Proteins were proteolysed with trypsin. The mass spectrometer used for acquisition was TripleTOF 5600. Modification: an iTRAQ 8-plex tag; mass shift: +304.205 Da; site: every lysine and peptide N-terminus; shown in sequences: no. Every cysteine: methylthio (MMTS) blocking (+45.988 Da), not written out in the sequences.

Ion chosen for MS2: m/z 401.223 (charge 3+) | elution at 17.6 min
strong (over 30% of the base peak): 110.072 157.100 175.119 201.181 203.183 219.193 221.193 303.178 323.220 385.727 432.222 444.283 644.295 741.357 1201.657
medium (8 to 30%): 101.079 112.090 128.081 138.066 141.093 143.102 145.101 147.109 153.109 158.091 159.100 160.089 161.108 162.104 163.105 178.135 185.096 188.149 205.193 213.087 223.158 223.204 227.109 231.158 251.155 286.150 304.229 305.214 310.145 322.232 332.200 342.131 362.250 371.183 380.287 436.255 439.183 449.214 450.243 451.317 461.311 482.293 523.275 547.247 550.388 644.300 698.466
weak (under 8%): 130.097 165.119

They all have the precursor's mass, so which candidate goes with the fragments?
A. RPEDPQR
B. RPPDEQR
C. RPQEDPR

B = RPPDEQR. Totals of matched b and y ions: 8 for A, 11 for B and 6 for C.

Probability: 99%
Fragment assignments:
precursor: 1201.657
y2: 303.178
y3: 432.222
y1: 175.119
b4^2: 385.727
y6: 741.357
b1^2: 231.158
y1-NH3: 158.091
intact tag: 305.214
b5^2: 450.243
y2-NH3: 286.150
y4: 547.247
y6^2: 371.183
internal PDE: 342.131
b1: 461.311
internal PPDE: 439.183
y5: 644.300